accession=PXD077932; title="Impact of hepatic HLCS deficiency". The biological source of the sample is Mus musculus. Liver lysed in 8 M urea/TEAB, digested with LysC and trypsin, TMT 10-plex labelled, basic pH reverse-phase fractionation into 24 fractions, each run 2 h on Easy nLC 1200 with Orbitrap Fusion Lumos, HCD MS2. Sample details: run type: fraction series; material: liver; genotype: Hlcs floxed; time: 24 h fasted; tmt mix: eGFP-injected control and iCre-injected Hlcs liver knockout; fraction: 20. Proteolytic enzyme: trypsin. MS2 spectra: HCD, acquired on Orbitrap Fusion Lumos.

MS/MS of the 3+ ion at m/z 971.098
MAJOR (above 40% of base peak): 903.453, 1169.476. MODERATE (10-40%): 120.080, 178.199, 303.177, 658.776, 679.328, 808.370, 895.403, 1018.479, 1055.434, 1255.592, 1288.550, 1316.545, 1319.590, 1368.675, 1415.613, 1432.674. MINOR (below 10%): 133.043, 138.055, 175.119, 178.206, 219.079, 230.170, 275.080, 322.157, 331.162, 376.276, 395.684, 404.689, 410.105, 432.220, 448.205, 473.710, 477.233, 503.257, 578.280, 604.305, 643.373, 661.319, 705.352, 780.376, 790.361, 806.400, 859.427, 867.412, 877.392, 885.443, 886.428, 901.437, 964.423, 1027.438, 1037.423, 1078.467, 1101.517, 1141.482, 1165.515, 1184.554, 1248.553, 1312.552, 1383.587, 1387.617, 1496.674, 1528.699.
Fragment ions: 175.119 = y1, 303.177 = y2, 432.220 = y3, 503.257 = y4, 604.305 = y5, 705.352 = y6, 806.400 = y7, 903.453 = y8, 1018.479 = y9, 1165.515 = y10, 1312.552 = y11, 1383.587 = y12, 1496.674 = y13, 477.233 = b2, 578.280 = b3, 679.328 = b4, 808.370 = b5, 895.403 = b6, 1055.434 = b7, 1169.476 = b8, 1316.545 = b9, 1415.613 = b10, 1528.699 = b11, 885.443 = y8-H2O, 886.428 = y8-NH3, 1101.517 = y10-CH4SO, 1248.553 = y11-CH4SO, 1319.590 = y12-CH4SO, 1432.674 = y13-CH4SO, 661.319 = b4-H2O, 790.361 = b5-H2O, 877.392 = b6-H2O, 1037.423 = b7-H2O, 780.376 = a5, 867.412 = a6, 1027.438 = a7, 1141.482 = a8, 1288.550 = a9, 1387.617 = a10, 219.079 = AM[Oxidation] internal, 275.080 = C[Carbamidomethyl]N internal, 410.105 = M[Oxidation]M[Oxidation]D internal, 120.080 = Imm-F, 133.043 = Imm-C(cam), 230.170 = intact tag
Assignment: [TMT6plex]-SC[Carbamidomethyl]TTESC[Carbamidomethyl]NFVLAM[Oxidation]M[Oxidation]DPTTTAEQR
ID confidence: 0.99
Mods: a TMT 6/10/11-plex tag on the N-terminus, carbamidomethylation on C2, carbamidomethylation on C7, oxidation on M13 and oxidation on M14
Chemical formula: C114[13C]4H192N31[15N]O45S4
Calculated monoisotopic mass: 2910.2707 Da
Share of listed intensity explained: 77%
Bonds covered: 21 of 22
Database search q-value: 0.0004
Source protein: Carnitine O-palmitoyltransferase 1, liver isoform (Cpt1a, P97742)
Position in protein: 607-629
Measured neutral mass: 2910.272 Da